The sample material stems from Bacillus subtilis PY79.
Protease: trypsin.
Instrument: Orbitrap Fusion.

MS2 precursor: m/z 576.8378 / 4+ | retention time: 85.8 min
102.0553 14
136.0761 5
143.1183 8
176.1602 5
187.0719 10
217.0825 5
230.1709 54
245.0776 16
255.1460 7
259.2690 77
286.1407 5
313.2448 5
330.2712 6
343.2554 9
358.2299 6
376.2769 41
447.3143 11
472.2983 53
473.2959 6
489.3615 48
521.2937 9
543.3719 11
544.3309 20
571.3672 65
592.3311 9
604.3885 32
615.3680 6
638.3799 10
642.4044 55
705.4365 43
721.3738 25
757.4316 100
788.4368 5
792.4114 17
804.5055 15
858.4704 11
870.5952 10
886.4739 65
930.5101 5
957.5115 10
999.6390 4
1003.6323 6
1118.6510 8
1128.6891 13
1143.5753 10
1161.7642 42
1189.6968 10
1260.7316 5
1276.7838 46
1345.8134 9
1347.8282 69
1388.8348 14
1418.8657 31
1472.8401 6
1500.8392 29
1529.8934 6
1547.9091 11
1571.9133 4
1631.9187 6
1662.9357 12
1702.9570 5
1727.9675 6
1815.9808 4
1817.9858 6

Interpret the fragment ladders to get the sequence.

Precursor m/z 576.8378, charge 4+, neutral mass 2303.322 Da.

y ladder, starting at 19.018 for water plus a proton, read from the C-terminus:
y1 376.2769: +357.2591 = K(+229.16)
y2 489.3615: +113.0846 = L/I
y3 604.3885: +115.0270 = D
y4 705.4365: +101.0480 = T
y5 804.5055: +99.0690 = V
y6 1161.7642: +357.2587 = K(+229.16)
y7 1276.7838: +115.0196 = D
y8 1347.8282: +71.0444 = A
y9 1418.8657: +71.0375 = A
y10 1547.9091: +129.0434 = E
y11 1662.9357: +115.0266 = D
Between the last y ion and the whole peptide (MH+): 641.39 = a stretch of undetermined residues

b ions, from the N-terminus, starting at a proton (1.007):
b1 343.2554: +342.2481 = L/I with the terminal +229.16
b2 472.2983: +129.0429 = E
b3 571.3672: +99.0689 = V
b4 642.4044: +71.0372 = A
b5 757.4316: +115.0272 = D
b6 886.4739: +129.0423 = E
b7 957.5115: +71.0376 = A
b(n) 1143.5753: +186.0638 = perhaps W, or A + D, or E + G (order unknown)
b(n) 1500.8392: +357.2639 = K(+229.16)
b(n) 1815.9808: +315.1416 = perhaps E + W (order unknown)
Beyond the last b ion, up to the whole peptide (MH+, less water): 470.34 = perhaps K(+229.16) + L/I (order unknown)

This spectrum was matched to (+229.16)-LEVADEAADK(+229.16)VTDLK(+229.16), which has a computed mass of 2303.319 Da. The mass differences alone cannot distinguish L from I.

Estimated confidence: 99%
Peaks accounted for: 376.2769 is y1, 489.3615 is y2, 604.3885 is y3, 705.4365 is y4, 804.5055 is y5, 1161.7642 is y6, 1276.7838 is y7, 1347.8282 is y8, 1418.8657 is y9, 1547.9091 is y10, 1662.9357 is y11, 343.2554 is b1, 472.2983 is b2, 571.3672 is b3, 642.4044 is b4, 757.4316 is b5, 886.4739 is b6, 957.5115 is b7, 1143.5753 is b9, 1500.8392 is b10, 1815.9808 is b13, 1529.8934 is y10-H2O, 543.3719 is a3, 1472.8401 is a10, 187.0719 is int. AD, 217.0825 is int. TD, 245.0776 is int. DE, 286.1407 is int. VAD, 473.2959 is int. DK(+229.16), 544.3309 is int. ADK(+229.16), 615.3680 is int. AADK(+229.16), 102.0553 is E immonium, 230.1709 is cleaved tag